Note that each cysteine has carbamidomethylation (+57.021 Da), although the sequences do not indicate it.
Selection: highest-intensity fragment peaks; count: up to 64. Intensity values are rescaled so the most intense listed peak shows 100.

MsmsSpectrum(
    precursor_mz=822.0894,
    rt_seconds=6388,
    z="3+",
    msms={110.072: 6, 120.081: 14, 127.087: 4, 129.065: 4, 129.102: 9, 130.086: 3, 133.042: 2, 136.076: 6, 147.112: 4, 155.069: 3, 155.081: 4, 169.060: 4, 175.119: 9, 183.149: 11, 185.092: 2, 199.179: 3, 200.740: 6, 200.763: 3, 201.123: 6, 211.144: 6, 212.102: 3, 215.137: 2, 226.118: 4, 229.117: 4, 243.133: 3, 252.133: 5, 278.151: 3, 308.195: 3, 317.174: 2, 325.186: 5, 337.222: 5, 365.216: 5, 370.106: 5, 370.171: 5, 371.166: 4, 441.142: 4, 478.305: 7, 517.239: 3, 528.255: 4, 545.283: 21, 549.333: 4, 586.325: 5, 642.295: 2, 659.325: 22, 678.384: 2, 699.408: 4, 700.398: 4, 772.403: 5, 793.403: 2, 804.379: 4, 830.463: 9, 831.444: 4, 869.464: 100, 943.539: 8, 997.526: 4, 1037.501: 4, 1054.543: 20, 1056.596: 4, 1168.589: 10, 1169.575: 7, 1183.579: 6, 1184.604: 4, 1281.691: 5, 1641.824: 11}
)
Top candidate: GPPILAEDFLDIEGQPINPWSR
Estimated probability: 99%
Formula: C113H170N28O34 | Mass error: +1.2 ppm | Matched intensity: 68% | Bond coverage: 16 of 21 | Protein match: Vacuolar proton pump subunit B (551721, A0A7M7RAS0) | Taxon: Apis mellifera | Residues whose order the peaks leave open: G1-P2, F9-D11, P19-S21
Marked peaks: 175.119 = y1 | 545.283 = y4 | 659.325 = y5 | 772.403 = y6 | 869.464 = y7 | 997.526 = y8 | 1054.543 = y9 | 1183.579 = y10 | 155.081 = b2 | 252.133 = b3 | 365.216 = b4 | 478.305 = b5 | 549.333 = b6 | 678.384 = b7 | 793.403 = b8 | 1168.589 = b11 | 1281.691 = b12 | 528.255 = y4-NH3 | 642.295 = y5-NH3 | 1037.501 = y9-NH3 | 127.087 = a2 | 337.222 = a4 | 183.149 = int PI-CO | 201.123 = int LD-CO | 211.144 = int PI | 212.102 = int NP | 215.137 = int IE-CO | 226.118 = int QP | 229.117 = int LD | 243.133 = int IE | 308.195 = int PPI | 325.186 = int PIN | 120.081 = immonium F

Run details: The sample derives from Apis mellifera. The enzyme used for digestion was trypsin. Acquisition instrument: Q Exactive.